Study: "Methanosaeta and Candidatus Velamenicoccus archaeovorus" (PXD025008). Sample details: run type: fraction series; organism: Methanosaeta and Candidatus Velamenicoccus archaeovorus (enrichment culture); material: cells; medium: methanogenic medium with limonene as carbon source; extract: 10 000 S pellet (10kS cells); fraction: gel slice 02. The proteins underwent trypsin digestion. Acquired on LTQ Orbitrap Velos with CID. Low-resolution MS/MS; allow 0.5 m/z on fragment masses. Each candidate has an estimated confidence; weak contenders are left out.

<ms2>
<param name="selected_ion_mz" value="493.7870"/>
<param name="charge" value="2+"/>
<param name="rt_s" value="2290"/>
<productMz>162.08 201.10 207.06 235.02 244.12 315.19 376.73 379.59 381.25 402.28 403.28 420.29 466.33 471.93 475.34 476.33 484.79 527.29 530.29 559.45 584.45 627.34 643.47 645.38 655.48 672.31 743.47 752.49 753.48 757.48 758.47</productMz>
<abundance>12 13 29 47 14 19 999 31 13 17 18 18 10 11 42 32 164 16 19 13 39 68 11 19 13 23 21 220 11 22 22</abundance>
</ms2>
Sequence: FSPAGVLAPK
Match confidence: 99%
Error: -0.2 ppm; Matched intensity: 77%; Bonds covered: 4 of 9; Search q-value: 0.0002; Observed mass: 985.559 Da; Order not shown by the fragments: F1-S2, P3-A4, G5-L7, P9-K10
Interpreted peaks: 584.45 = y6+, 752.49 = y8+, 376.73 = y8++, 235.02 = b2+, 672.31 = b7+, 743.47 = b8+, 207.06 = a2+, 484.79 = parent-H2O++, 753.48 = y8+ isotope